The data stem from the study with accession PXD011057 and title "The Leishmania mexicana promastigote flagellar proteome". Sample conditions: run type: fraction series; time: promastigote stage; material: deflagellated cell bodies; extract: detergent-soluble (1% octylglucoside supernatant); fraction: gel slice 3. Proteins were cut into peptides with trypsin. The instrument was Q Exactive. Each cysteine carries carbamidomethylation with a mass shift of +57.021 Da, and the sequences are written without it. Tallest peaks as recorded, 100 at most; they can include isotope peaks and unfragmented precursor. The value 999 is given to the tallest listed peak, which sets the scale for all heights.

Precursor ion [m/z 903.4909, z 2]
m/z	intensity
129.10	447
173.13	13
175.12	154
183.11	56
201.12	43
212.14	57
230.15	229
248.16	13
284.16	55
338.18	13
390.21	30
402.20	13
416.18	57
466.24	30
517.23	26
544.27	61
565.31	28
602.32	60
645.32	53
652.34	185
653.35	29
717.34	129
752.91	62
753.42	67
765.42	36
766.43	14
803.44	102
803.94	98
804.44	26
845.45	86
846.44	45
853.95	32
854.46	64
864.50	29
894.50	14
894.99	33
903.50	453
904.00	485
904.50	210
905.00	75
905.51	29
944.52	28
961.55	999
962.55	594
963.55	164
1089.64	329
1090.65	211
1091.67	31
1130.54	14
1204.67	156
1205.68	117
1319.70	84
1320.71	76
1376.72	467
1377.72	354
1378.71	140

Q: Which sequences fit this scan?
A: VTTKGDDKPVISVQYR - 99%

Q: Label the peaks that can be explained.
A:
| m/z | ion |
|---|---|
| 173.13 | a2 |
| 175.12 | y1 |
| 183.11 | b2-H2O |
| 201.12 | b2 |
| 212.14 | internal TK-H2O |
| 230.15 | internal TK |
| 284.16 | b3-H2O |
| 338.18 | y2 |
| 402.20 | internal TKGD |
| 416.18 | internal KGDD |
| 466.24 | y3 |
| 565.31 | y4 |
| 602.32 | b6 |
| 652.34 | y5 |
| 653.35 | y5+i |
| 717.34 | b7 |
| 752.91 | y13(2+) |
| 765.42 | y6 |
| 766.43 | y6+i |
| 803.44 | y14(2+) |
| 803.94 | y14(2+)+i |
| 804.44 | y14(2+)+2i |
| 845.45 | b8 |
| 846.44 | b8+i |
| 864.50 | y7 |
| 894.50 | p-H2O(2+) |
| 894.99 | p-NH3(2+) |
| 903.50 | p(2+) |
| 904.00 | p(2+)+i |
| 904.50 | p(2+)+2i |
| 905.00 | p(2+)+3i |
| 944.52 | y8-NH3 |
| 961.55 | y8 |
| 962.55 | y8+i |
| 963.55 | y8+2i |
| 1089.64 | y9 |
| 1090.65 | y9+i |
| 1204.67 | y10 |
| 1205.68 | y10+i |
| 1319.70 | y11 |
| 1320.71 | y11+i |
| 1376.72 | y12 |
| 1377.72 | y12+i |
| 1378.71 | y12+2i |